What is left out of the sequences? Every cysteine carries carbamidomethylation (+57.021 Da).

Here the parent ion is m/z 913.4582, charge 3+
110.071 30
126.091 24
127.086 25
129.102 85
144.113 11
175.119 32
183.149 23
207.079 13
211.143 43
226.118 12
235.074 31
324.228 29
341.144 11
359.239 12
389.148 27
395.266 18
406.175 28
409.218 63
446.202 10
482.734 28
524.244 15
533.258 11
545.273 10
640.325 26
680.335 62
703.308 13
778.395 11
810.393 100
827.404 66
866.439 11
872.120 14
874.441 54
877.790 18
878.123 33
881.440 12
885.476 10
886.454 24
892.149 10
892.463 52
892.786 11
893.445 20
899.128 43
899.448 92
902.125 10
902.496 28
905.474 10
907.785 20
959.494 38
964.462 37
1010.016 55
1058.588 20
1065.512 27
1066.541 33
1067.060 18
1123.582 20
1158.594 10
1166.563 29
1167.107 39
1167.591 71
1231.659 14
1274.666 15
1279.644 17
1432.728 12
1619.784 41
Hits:
  M[Oxidation]SK[Carbamyl]SNLTGIKPQDLTTHFGVDAYR (0.90)
Modifications: oxidation on M1 and carbamylation on K3 | Precursor error: +1.2 ppm | Cleavages seen: 16 of 23 | Protein: Methionine--tRNA ligase (metG, Q9F2I9) | Position in protein: 314-337 | Measured neutral mass: 2737.353 Da
Peak assignments: 175.119 y_1 +R; 409.218 y_3 +AY; 524.244 y_4 +D; 680.335 y_6 +GV; 827.404 y_7 +F; 964.462 y_8 +H; 482.734 y_8^2+; 1065.512 y_9 +T; 533.258 y_9^2+; 1166.563 y_10 +T; 1279.644 y_11 +L; 640.325 y_11^2+; 1619.784 y_14 +PQD; 810.393 y_14^2+; 874.441 y_15^2+ +K; 959.494 y_17^2+ +GI; 1010.016 y_18^2+ +T; 1123.582 y_20^2+ +NL; 235.074 b_2 +M[Oxidation]S; 406.175 b_3 +K[Carbamyl]; 1158.594 y_21-NH3^2+; 389.148 b_3-NH3; 703.308 b_6-NH3; 778.395 b_14-NH3^2+; 207.079 a_2; 907.785 parent-NH3^3+; 226.118 PQ internal; 341.144 PQD internal; 110.071 immonium H

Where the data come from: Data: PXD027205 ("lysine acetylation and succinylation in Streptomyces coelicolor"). Sampled organism(s): Streptomyces coelicolor. The sample: strain: M145; material: mycelium cells; medium: TSB with 50 mM glucose; time: log phase, 2 days. The peptides come from proteins digested with trypsin. Acquisition details: instrument Q Exactive HF-X, fragmentation HCD.